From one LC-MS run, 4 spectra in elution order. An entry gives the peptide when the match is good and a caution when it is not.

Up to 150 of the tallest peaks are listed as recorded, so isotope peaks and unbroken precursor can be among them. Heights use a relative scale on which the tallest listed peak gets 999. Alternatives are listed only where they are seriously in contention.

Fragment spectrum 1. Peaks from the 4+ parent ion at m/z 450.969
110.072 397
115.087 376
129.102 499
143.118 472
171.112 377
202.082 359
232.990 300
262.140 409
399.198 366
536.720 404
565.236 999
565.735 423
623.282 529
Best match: VAASNIVQM[Oxidation]K[GG]DDHDK [good, 90%]
Explained peaks: 110.072 [Imm-H], 129.102 [y1-H2O], 143.118 [a2], 171.112 [b2], 202.082 [int. SN], 262.140 [y2], 399.198 [y3], 565.236 [y8-NH3²⁺], 565.735 [y8-NH3²⁺ isotope], 623.282 [y9²⁺]

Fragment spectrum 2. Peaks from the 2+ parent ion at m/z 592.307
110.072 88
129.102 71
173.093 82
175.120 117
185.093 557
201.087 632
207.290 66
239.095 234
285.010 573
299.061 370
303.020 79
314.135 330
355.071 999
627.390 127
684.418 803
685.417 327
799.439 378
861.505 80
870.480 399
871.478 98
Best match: [Acetyl]-AAEADGPLK[GG]R [firm, 99%]
Explained peaks: 173.093 [int. AE-CO], 175.120 [y1], 185.093 [b2], 201.087 [int. AE], 314.135 [b3], 627.390 [y4], 684.418 [y5], 685.417 [y5 isotope], 799.439 [y6], 870.480 [y7], 871.478 [y7 isotope]

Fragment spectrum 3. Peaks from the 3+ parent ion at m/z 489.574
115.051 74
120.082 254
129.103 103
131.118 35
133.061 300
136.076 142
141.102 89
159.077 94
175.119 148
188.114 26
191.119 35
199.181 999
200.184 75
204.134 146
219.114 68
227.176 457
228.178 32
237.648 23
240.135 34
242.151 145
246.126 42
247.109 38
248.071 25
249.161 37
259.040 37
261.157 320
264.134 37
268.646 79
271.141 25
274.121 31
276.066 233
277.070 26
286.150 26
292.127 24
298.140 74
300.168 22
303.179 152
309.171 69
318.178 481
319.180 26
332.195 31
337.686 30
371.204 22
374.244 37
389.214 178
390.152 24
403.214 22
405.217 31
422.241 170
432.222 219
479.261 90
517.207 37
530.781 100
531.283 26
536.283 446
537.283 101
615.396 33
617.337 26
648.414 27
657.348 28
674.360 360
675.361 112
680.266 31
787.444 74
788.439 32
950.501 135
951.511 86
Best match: DC[Carbamidomethyl]IQYIK[GG]EQR [firm, 99%]
Explained peaks: 136.076 [Imm-Y], 175.119 [y1], 248.071 [a2], 276.066 [b2], 277.070 [b2 isotope], 286.150 [y2-NH3], 303.179 [y2], 337.686 [y4²⁺], 405.217 [int. IQY], 432.222 [y3], 517.207 [b4], 530.781 [y7-H2O²⁺], 531.283 [y7-H2O²⁺ isotope], 674.360 [y4], 675.361 [y4 isotope], 680.266 [b5], 787.444 [y5], 950.501 [y6], 951.511 [y6 isotope]

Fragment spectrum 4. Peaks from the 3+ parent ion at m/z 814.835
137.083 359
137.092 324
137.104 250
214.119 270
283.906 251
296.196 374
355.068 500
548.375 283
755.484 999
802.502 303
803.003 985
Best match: VPLAESKLLPAK[GG]RGLLEKPLR [tentative, 50%]; else VPLAESKLLPAKRGLLEK[GG]PLR [speculative, 10%]
The site of the modification is ambiguous.
Explained peaks (best match): 755.484 [y6], 803.003 [y13²⁺]

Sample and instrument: Sample origin: Homo sapiens. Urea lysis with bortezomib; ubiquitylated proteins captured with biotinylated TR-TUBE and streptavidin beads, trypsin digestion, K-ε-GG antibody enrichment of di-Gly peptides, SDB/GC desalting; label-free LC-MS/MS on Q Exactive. Sample details: strain: HCT116; material: cells; health: colon carcinoma; treatment: untreated; dose: 0 M; time: 0 min; extract: di-Gly peptide enrichment of TUBE-captured ubiquitylated proteins. The protease used was trypsin. The data come from Q Exactive.